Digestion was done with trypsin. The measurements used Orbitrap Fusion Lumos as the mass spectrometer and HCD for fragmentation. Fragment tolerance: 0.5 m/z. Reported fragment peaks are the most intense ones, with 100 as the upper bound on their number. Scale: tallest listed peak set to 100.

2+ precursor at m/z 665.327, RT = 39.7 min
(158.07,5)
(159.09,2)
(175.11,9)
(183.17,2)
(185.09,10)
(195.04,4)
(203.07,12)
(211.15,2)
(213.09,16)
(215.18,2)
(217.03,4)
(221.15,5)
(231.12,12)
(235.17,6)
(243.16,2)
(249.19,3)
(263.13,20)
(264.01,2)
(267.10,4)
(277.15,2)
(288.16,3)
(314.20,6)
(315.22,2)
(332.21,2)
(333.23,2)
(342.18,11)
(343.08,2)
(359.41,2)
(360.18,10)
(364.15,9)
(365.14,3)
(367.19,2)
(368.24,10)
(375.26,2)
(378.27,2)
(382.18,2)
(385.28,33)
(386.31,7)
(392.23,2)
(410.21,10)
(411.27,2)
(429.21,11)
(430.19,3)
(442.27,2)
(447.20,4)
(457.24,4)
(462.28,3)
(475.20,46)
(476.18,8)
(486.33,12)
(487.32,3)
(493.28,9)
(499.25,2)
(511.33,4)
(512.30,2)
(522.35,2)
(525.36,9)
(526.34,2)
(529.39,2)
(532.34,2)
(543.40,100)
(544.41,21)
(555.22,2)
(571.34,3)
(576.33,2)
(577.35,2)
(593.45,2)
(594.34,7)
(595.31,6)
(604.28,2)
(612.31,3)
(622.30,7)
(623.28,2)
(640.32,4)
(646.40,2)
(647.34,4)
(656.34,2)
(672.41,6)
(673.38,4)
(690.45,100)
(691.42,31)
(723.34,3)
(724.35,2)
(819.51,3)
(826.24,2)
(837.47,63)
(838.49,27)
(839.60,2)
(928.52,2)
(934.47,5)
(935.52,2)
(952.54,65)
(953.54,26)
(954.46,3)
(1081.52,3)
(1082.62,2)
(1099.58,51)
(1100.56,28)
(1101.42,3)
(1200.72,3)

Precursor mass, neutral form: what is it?
Subtract 1.00728 from the m/z and multiply the result by 2: 1328.639 Da.

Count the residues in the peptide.
Its length is 11 residues.

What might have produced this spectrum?
#1 ETFDFFGTPIR, 0.99

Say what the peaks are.
175.11 y1, 203.07 a2, 213.09 b2-H2O, 231.12 b2, 288.16 y2, 360.18 b3-H2O, 368.24 y3-NH3, 385.28 y3, 386.31 y3 M+1, 410.21 y7-H2O++, 475.20 b4-H2O, 476.18 b4-H2O M+1, 486.33 y4, 487.32 y4 M+1, 493.28 b4, 525.36 y5-H2O, 543.40 y5, 544.41 y5 M+1, 612.31 a5, 622.30 b5-H2O, 623.28 b5-H2O M+1, 640.32 b5, 656.34 parent-H2O++, 672.41 y6-H2O, 690.45 y6, 691.42 y6 M+1, 819.51 y7-H2O, 837.47 y7, 838.49 y7 M+1, 934.47 y8-H2O, 952.54 y8, 953.54 y8 M+1, 1081.52 y9-H2O, 1099.58 y9, 1100.56 y9 M+1, 1200.72 y10